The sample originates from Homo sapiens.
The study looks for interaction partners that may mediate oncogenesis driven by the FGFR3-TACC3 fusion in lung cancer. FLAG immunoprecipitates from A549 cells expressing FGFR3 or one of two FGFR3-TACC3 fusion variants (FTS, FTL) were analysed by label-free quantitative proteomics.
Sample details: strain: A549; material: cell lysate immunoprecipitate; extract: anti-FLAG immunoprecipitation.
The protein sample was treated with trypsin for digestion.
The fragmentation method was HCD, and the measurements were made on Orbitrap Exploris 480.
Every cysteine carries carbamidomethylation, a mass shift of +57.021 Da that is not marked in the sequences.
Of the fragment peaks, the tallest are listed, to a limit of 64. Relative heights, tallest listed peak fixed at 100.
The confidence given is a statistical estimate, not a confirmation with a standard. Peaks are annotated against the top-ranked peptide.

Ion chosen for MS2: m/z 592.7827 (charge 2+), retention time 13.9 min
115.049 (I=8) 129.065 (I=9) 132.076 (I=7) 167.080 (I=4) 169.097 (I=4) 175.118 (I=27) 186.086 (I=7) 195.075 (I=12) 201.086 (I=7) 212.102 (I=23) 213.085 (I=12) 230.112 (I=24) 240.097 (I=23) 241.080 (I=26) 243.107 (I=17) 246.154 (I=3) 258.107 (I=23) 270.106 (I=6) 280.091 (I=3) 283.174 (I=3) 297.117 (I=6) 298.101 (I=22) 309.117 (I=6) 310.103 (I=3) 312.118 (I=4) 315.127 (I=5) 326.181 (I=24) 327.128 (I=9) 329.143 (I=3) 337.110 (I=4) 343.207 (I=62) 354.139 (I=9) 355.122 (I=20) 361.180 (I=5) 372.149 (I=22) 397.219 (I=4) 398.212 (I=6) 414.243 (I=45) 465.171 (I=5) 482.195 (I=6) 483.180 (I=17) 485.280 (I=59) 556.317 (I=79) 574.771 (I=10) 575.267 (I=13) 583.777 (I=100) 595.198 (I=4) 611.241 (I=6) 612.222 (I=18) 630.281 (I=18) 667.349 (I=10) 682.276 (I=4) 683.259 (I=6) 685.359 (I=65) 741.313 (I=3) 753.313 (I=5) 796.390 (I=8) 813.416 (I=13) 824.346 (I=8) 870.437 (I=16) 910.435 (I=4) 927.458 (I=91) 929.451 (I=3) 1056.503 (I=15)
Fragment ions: 175.118 -> y1 | 246.154 -> y2 | 343.207 -> y3 | 414.243 -> y4 | 485.280 -> y5 | 556.317 -> y6 | 685.359 -> y7 | 813.416 -> y8 | 870.437 -> y9 | 927.458 -> y10 | 1056.503 -> y11 | 258.107 -> b2 | 315.127 -> b3 | 372.149 -> b4 | 326.181 -> y3-NH3 | 397.219 -> y4-NH3 | 667.349 -> y7-H2O | 796.390 -> y8-NH3 | 910.435 -> y10-NH3 | 240.097 -> b2-H2O | 241.080 -> b2-NH3 | 297.117 -> b3-H2O | 298.101 -> b3-NH3 | 354.139 -> b4-H2O | 355.122 -> b4-NH3 | 482.195 -> b5-H2O | 483.180 -> b5-NH3 | 611.241 -> b6-H2O | 612.222 -> b6-NH3 | 682.276 -> b7-H2O | 683.259 -> b7-NH3 | 753.313 -> b8-H2O | 824.346 -> b9-H2O | 230.112 -> a2 | 583.777 -> p-H2O²⁺ | 115.049 -> internal GG | 169.097 -> internal AP | 186.086 -> internal GQ | 201.086 -> internal EA | 243.107 -> internal GGQ | 329.143 -> internal QEA
ID: QEGGQEAAAPAR (99%)
Modified residues: none | Formula: C47H77N17O19 | Calculated mass: 1183.5582 Da | Precursor mass error: -6.2 ppm | Cleavages seen: 11 of 11 | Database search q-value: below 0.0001 | From protein: DNA-binding protein SMUBP-2 (IGHMBP2, P38935) | Neutral mass: 1183.551 Da